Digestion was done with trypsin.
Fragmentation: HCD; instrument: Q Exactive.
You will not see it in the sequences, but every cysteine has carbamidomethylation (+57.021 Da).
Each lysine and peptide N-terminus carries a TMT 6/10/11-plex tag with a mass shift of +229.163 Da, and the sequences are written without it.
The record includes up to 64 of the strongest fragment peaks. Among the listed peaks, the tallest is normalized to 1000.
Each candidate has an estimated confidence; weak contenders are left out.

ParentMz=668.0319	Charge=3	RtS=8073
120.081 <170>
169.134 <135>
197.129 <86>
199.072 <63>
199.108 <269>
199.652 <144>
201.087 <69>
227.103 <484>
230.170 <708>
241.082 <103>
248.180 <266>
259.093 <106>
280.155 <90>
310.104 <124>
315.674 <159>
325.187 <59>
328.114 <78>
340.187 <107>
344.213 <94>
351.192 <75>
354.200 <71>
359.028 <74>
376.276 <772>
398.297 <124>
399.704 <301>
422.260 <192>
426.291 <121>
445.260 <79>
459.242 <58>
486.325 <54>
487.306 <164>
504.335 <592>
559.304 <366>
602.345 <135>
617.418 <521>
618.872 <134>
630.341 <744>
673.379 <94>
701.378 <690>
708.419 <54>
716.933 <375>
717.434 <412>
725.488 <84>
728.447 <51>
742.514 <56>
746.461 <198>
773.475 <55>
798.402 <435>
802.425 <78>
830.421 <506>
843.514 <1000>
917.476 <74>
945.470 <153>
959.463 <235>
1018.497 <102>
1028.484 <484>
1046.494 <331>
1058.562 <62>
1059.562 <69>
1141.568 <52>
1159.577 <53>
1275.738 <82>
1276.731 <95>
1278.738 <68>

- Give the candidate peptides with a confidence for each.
  NTNAAEESLPEIQK
Conf.: 99%

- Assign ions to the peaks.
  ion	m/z
y_1 +K	376.276
y_2 +Q	504.335
y_3 +I	617.418
y_4 +E	746.461
y_5 +P	843.514
y_5²⁺	422.260
b_1 +N	344.213
b_2 +T	445.260
b_3 +N	559.304
b_4 +A	630.341
b_5 +A	701.378
b_6 +E	830.421
b_7 +E	959.463
b_8 +S	1046.494
b_9 +L	1159.577
y_2-H2O	486.325
y_2-NH3	487.306
y_4-H2O	728.447
b_8-H2O	1028.484
b_9-H2O	1141.568
a_4	602.345
a_5	673.379
a_6	802.425
a_8	1018.497
PE-CO internal	199.108
AE internal	201.087
PE internal	227.103
EE-H2O internal	241.082
EE internal	259.093
LPE internal	340.187
tag ion	230.170

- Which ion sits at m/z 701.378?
  The peak at m/z 701.378 comes from b_5, that is, the first 5 residues (NTNAA), charge 1+.

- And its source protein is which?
  Structural maintenance of chromosomes protein 4 (SMC4, Q9NTJ3), residues 975 to 988.

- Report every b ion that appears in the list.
  b1, b2, b3, b4, b5, b6, b7, b8 and b9.